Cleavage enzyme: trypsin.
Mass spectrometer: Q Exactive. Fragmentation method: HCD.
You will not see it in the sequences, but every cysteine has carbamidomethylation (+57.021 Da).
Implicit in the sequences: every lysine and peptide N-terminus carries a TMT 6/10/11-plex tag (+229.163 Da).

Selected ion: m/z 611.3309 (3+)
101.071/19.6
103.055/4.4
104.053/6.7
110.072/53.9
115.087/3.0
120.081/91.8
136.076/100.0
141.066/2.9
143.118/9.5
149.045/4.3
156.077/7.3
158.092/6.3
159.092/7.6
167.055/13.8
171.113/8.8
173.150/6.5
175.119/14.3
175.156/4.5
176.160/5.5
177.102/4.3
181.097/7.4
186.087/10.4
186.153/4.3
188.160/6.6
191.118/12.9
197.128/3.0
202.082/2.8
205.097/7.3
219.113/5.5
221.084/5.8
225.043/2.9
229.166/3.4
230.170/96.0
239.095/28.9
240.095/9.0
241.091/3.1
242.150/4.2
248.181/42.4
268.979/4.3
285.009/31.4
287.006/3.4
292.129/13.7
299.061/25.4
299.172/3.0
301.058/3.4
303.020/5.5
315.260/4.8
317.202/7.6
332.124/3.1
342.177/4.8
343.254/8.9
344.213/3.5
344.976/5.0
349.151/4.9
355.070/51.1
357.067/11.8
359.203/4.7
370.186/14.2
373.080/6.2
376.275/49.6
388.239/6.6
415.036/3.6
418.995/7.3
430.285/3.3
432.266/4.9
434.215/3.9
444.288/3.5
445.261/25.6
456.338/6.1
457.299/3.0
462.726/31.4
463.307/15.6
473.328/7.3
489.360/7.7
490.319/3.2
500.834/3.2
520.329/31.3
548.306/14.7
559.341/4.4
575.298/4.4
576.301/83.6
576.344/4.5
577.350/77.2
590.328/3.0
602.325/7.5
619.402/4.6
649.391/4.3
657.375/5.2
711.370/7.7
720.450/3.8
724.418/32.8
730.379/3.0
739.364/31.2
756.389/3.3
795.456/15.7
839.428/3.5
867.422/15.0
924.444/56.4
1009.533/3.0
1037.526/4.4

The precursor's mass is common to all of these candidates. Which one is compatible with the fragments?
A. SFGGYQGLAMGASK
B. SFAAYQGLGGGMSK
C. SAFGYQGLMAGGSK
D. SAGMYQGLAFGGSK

Option D, SAGMYQGLAFGGSK. Matched fragment ions of the b and y series: 3 for A, 3 for B, 6 for C and 14 for D.

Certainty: firm, 99%
Peak assignments: 101.071 is immonium Q; 104.053 is immonium M; 120.081 is immonium F; 136.076 is immonium Y; 143.118 is int(GL-CO); 158.092 is int(QG-CO); 171.113 is int(GL); 177.102 is int(FG-CO); 186.087 is int(QG); 191.118 is int(AF-CO); 202.082 is int(GGS); 205.097 is int(FG); 219.113 is int(AF); 230.170 is cleaved tag; 242.150 is int(GLA); 292.129 is int(YQ); 299.172 is int(QGL); 317.202 is b1; 349.151 is int(YQG); 376.275 is y1; 388.239 is b2; 445.261 is b3; 463.307 is y2; 520.329 is y3; 548.306 is a4; 559.341 is y4-H2O; 576.301 is b4; 577.350 is y4; 711.370 is a5; 724.418 is y5; 739.364 is b5; 795.456 is y6; 839.428 is a6; 867.422 is b6; 924.444 is b7; 1009.533 is a8; 1037.526 is b8